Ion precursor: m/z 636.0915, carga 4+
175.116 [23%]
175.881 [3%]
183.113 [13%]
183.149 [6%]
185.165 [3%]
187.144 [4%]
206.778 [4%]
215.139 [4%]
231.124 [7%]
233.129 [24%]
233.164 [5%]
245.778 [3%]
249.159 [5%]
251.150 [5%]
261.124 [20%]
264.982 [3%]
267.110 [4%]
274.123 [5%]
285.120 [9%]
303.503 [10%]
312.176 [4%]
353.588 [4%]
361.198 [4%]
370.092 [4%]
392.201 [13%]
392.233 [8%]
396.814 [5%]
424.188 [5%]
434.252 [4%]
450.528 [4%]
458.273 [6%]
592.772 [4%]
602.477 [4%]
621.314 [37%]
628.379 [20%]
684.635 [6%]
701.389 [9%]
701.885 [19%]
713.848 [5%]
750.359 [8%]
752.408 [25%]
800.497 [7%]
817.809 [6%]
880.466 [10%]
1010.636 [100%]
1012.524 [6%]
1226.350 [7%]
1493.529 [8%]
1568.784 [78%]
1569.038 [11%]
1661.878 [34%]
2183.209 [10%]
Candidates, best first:
* [Gln->pyro-Glu]-QVYKHLQPYYIINSYGLFRR: very likely
Theoretical neutral mass: 2540.3328 Da | Share of listed intensity explained: 25% | Taxon: Schistosoma mansoni | Neutral mass: 2540.337 Da | Order taken from the database: Q1-L6, P8-Y9, Y10-I12, N13-R19
Fragment ions:
y1 175.116
a2 183.113
internal-PYY 424.188
b5-H2O 621.314
y11++ 701.389
b6 752.408
b7 880.466
y8 1012.524
y13 1661.878

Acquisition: The analysed material came from Schistosoma mansoni. Recorded for this sample: material: esophageal fragment; time: adult, 45 days after mouse infection. Protease: trypsin.